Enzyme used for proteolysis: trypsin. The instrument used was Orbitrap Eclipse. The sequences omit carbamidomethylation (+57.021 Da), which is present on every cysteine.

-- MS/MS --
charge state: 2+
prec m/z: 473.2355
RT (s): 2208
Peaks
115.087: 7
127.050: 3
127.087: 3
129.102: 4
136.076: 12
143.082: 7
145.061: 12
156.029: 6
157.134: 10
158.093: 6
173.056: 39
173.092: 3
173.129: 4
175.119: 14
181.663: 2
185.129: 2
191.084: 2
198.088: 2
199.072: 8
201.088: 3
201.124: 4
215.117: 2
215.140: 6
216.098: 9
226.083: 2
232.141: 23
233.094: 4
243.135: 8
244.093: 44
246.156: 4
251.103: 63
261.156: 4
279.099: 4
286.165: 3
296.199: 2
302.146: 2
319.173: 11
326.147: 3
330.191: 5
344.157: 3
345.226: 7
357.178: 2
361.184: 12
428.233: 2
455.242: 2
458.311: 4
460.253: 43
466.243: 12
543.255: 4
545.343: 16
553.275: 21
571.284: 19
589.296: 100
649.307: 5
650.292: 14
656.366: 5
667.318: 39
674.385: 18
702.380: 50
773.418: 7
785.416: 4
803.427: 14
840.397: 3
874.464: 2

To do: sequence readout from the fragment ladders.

Charge 2+ and m/z 473.2355 put the neutral mass of the precursor at 944.456 Da.

y ladder as read from the C-terminus, with water plus a proton (19.018) as the base:
y1 175.119: +156.101 = R
y2 232.141: +57.022 = G
y3 361.184: +129.043 = E
y4 460.253: +99.069 = V
y5 589.296: +129.043 = E
y6 702.380: +113.084 = L/I
y7 773.418: +71.038 = A
The whole peptide (MH+) lies 172.05 above the last y ion, matching possibly D + G (order not shown)

b ions read from the N-terminal end; the starting point is a proton (1.007):
b2 173.056: +172.049 = possibly D + G (order not shown)
b3 244.093: +71.037 = A
b4 357.178: +113.085 = L/I

That gives {172.049}ALEVEGR; these steps do not settle the rest. L is written for L/I.

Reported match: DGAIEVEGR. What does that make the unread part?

172.049 Da is DG, whose residues add up to 172.048.
The peptide's calculated mass is 944.456 Da.

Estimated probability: 99%
Annotated peaks: 145.06 a2, 157.13 int. AI-CO, 158.09 y1-NH3, 173.06 b2, 175.12 y1, 185.13 int. AI, 215.12 y2-NH3, 215.14 int. IE-CO, 216.10 a3, 226.08 b3-H2O, 232.14 y2, 243.14 int. IE, 244.09 b3, 344.16 y3-NH3, 357.18 b4, 361.18 y3, 460.25 y4, 571.28 y5-H2O, 589.30 y5, 702.38 y6, 773.42 y7
Probable co-eluting peptide: AAEESIVAR, 2+, precursor 473.25. Ions: 143.08 b2, 246.16 y2, 345.23 y3, 458.31 y4, 545.34 y5, 674.39 y6, 803.43 y7, 874.46 y8